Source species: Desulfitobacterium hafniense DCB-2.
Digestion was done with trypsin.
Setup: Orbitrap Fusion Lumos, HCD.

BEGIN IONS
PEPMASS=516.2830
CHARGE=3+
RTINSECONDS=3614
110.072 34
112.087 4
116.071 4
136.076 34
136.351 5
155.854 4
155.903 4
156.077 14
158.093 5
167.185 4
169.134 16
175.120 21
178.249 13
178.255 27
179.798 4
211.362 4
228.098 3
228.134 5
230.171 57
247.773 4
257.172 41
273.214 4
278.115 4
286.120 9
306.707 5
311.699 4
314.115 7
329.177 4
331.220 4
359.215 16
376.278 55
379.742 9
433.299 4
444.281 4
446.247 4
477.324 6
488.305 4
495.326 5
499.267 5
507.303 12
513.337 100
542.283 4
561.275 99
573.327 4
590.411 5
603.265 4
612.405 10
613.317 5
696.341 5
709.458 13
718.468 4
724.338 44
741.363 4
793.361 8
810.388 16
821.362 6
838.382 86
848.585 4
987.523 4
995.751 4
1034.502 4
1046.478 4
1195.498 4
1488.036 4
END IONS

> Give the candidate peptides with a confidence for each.
1) (tmt)-ESDYNPVHK(tmt) (0.99)

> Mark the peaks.
513.337 = y2; 561.275 = b3; 838.382 = b5; 230.171 = intact tag; 376.278 = y1; 724.338 = b4; 257.172 = y2(2+); 136.076 = Imm-Y; 110.072 = Imm-H; 810.388 = a5; 359.215 = b1; 709.458 = y4; 612.405 = y3; 821.362 = b5-NH3; 495.326 = y2-H2O; 696.341 = a4; 306.707 = y3(2+); 331.220 = a1; 278.115 = internal YN; 446.247 = b2; 1034.502 = b7

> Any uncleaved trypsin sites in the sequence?
No, none.